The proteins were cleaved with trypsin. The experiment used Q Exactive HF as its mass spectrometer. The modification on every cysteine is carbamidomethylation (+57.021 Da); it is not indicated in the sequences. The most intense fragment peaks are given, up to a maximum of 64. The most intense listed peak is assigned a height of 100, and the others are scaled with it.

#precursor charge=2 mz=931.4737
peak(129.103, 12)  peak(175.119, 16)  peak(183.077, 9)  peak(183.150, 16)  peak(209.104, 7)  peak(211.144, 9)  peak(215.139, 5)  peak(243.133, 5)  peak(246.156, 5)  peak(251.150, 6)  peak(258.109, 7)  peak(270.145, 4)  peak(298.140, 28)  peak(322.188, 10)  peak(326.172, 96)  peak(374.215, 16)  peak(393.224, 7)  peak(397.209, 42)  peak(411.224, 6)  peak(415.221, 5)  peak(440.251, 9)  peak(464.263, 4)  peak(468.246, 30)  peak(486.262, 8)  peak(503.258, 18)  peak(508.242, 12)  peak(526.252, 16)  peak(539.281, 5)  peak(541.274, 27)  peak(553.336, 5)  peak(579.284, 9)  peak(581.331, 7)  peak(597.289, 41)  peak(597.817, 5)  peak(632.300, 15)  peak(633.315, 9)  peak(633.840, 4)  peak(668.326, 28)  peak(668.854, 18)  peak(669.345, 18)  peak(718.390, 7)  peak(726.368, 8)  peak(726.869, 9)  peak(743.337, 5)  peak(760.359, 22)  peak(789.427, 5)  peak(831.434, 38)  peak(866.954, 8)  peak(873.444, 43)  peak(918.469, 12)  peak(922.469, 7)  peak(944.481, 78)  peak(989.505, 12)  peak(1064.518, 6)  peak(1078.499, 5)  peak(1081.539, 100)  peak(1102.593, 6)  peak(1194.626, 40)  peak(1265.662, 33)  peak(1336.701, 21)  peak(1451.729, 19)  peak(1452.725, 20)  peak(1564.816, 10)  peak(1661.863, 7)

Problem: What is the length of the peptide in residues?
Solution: 17 residues long.

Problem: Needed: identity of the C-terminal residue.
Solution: Arginine, i.e. R.

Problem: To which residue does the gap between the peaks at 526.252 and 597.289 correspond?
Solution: The gap amounts to 71.037; the matching residue is alanine (A) at residue mass 71.037.

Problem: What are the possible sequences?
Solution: (+42.01)-SAPLDAALHALQEEQAR
Reliability: 0.99

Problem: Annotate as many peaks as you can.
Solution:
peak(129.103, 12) [none]  peak(175.119, 16) [y1]  peak(183.077, 9) [b2-H2O]  peak(183.150, 16) [int. PL-CO]  peak(209.104, 7) [int. HA]  peak(211.144, 9) [int. PL]  peak(215.139, 5) [none]  peak(243.133, 5) [none]  peak(246.156, 5) [y2]  peak(251.150, 6) [int. LH]  peak(258.109, 7) [int. QE]  peak(270.145, 4) [a3]  peak(298.140, 28) [b3]  peak(322.188, 10) [int. ALH]  peak(326.172, 96) [int. PLD]  peak(374.215, 16) [y3]  peak(393.224, 7) [int. AALH]  peak(397.209, 42) [int. APLD]  peak(411.224, 6) [b4]  peak(415.221, 5) [none]  peak(440.251, 9) [none]  peak(464.263, 4) [none]  peak(468.246, 30) [int. PLDAA]  peak(486.262, 8) [none]  peak(503.258, 18) [y4]  peak(508.242, 12) [b5-H2O]  peak(526.252, 16) [b5]  peak(539.281, 5) [none]  peak(541.274, 27) [y9++]  peak(553.336, 5) [none]  peak(579.284, 9) [b6-H2O]  peak(581.331, 7) [int. PLDAAL]  peak(597.289, 41) [b6]  peak(597.817, 5) [y10++]  peak(632.300, 15) [y5]  peak(633.315, 9) [none]  peak(633.840, 4) [none]  peak(668.326, 28) [b7]  peak(668.854, 18) [y12++]  peak(669.345, 18) [none]  peak(718.390, 7) [none]  peak(726.368, 8) [y13++]  peak(726.869, 9) [y13++ 13C]  peak(743.337, 5) [y6-NH3]  peak(760.359, 22) [y6]  peak(789.427, 5) [none]  peak(831.434, 38) [y15++]  peak(866.954, 8) [y16++]  peak(873.444, 43) [y7]  peak(918.469, 12) [b9]  peak(922.469, 7) [precursor-H2O++]  peak(944.481, 78) [y8]  peak(989.505, 12) [b10]  peak(1064.518, 6) [y9-NH3]  peak(1078.499, 5) [none]  peak(1081.539, 100) [y9]  peak(1102.593, 6) [b11]  peak(1194.626, 40) [y10]  peak(1265.662, 33) [y11]  peak(1336.701, 21) [y12]  peak(1451.729, 19) [y13]  peak(1452.725, 20) [y13 13C]  peak(1564.816, 10) [y14]  peak(1661.863, 7) [y15]